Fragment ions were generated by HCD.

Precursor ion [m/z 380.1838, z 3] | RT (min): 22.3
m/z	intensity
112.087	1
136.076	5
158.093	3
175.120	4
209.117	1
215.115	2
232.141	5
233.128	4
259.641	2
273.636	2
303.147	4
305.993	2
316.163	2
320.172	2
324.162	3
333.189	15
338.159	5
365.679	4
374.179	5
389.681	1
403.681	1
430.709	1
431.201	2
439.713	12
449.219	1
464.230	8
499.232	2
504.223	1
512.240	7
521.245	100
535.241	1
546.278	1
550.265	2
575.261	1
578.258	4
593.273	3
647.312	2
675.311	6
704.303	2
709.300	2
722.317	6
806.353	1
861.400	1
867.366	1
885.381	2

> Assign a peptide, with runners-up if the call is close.
PYREEMTGR
Certainty: 99%

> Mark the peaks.
112.087 immonium R-NH3
136.076 immonium Y
158.093 y1-NH3
175.120 y1
209.117 b3++
215.115 y2-NH3
232.141 y2
233.128 a2
273.636 b4++
316.163 y3-NH3
320.172 int. YR
333.189 y3
338.159 b5++
374.179 parent-H2O+++
403.681 b6++
430.709 y7-H2O++
431.201 y7-NH3++
439.713 y7++
449.219 int. YRE
464.230 y4
512.240 y8-H2O++
521.245 y8++
575.261 y5-H2O
578.258 int. YREE
593.273 y5
675.311 b5
704.303 y6-H2O
722.317 y6
806.353 b6

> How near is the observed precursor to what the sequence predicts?
The theoretical m/z is 380.1818, which gives an error of +5.2 ppm.

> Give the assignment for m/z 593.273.
That peak, m/z 593.273, is y5: the last 5 residues (EMTGR), charge 1+.

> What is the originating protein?
A-kinase anchor protein 17A (AKAP17A, Q02040), residues 194 to 202.